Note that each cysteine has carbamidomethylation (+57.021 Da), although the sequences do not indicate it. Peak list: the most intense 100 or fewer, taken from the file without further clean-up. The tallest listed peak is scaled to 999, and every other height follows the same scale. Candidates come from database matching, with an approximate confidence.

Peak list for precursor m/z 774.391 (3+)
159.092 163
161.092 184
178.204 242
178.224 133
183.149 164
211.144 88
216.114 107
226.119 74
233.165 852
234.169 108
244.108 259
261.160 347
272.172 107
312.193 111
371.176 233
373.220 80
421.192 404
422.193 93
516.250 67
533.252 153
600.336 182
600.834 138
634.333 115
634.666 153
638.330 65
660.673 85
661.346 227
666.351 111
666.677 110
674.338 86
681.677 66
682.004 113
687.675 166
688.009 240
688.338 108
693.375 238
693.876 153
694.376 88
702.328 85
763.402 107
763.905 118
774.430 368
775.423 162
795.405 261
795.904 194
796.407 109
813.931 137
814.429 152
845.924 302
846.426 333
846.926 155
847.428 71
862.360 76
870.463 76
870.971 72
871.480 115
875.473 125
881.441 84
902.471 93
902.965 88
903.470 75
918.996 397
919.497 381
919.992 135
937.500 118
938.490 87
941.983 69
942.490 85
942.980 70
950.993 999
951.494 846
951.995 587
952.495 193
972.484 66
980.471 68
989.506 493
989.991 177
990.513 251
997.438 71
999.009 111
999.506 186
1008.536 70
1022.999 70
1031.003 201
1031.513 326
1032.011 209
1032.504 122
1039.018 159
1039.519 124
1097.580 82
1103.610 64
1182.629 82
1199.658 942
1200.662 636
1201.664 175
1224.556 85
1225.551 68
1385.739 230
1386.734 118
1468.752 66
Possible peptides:
- FICPLTGM(+15.99)WPINTLKCTPR (99%)
PTMs: oxidation on M8
Monoisotopic mass: 2320.1530 Da
Stretches of unproven order: F1-I2, G7-M8, P10-N12, T13-L14, P18-R19
Assigned peaks:
272.172	y2 +PR
373.220	y3 +T
533.252	y4 +C
661.346	y5 +K
875.473	y7 +TL
1199.658	y10 +PIN
600.336	y10²⁺
1385.739	y11 +W
693.375	y11²⁺
795.405	y13²⁺ +GM(+15.99)
845.924	y14²⁺ +T
902.471	y15²⁺ +L
950.993	y16²⁺ +P
634.333	y16³⁺
1031.003	y17²⁺ +C
687.675	y17³⁺
261.160	b2 +FI
421.192	b3 +C
1182.629	y10-NH3
763.402	y13-CH4SO²⁺
813.931	y14-CH4SO²⁺
870.463	y15-CH4SO²⁺
918.996	y16-CH4SO²⁺
941.983	y16-H2O²⁺
999.009	y17-CH4SO²⁺
233.165	a2
183.149	int(PL-CO)
211.144	int(PL)
312.193	int(PLT)
371.176	int(ICP)
516.250	int(PLTGM(+15.99))
702.328	int(PLTGM(+15.99)W)
159.092	W immonium
234.169	a2 M+1
422.193	b3 M+1
600.834	y10²⁺ M+1
634.666	y16³⁺ M+1
688.009	y17³⁺ M+1
688.338	y17³⁺ M+2
693.876	y11²⁺ M+1
694.376	y11²⁺ M+2
763.905	y13-CH4SO²⁺ M+1
795.904	y13²⁺ M+1
796.407	y13²⁺ M+2
814.429	y14-CH4SO²⁺ M+1
846.426	y14²⁺ M+1
846.926	y14²⁺ M+2
847.428	y14²⁺ M+3
870.971	y15-CH4SO²⁺ M+1
871.480	y15-CH4SO²⁺ M+2
902.965	y15²⁺ M+1
903.470	y15²⁺ M+2
919.497	y16-CH4SO²⁺ M+1
919.992	y16-CH4SO²⁺ M+2
942.490	y16-H2O²⁺ M+1
951.494	y16²⁺ M+1
951.995	y16²⁺ M+2
952.495	y16²⁺ M+3
999.506	y17-CH4SO²⁺ M+1
1031.513	y17²⁺ M+1
1032.011	y17²⁺ M+2
1032.504	y17²⁺ M+3
1200.662	y10 M+1
1201.664	y10 M+2
1386.734	y11 M+1

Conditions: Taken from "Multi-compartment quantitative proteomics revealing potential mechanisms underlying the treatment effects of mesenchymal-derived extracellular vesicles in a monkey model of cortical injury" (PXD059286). Material from Macaca mulatta was analysed. The sample: material: depleted plasma; health: cortical injury of primary motor cortex; time: 14 days after injury (before second infusion). Peptides were generated by digestion with trypsin. Note that the data were acquired on Orbitrap Fusion Lumos with HCD fragmentation.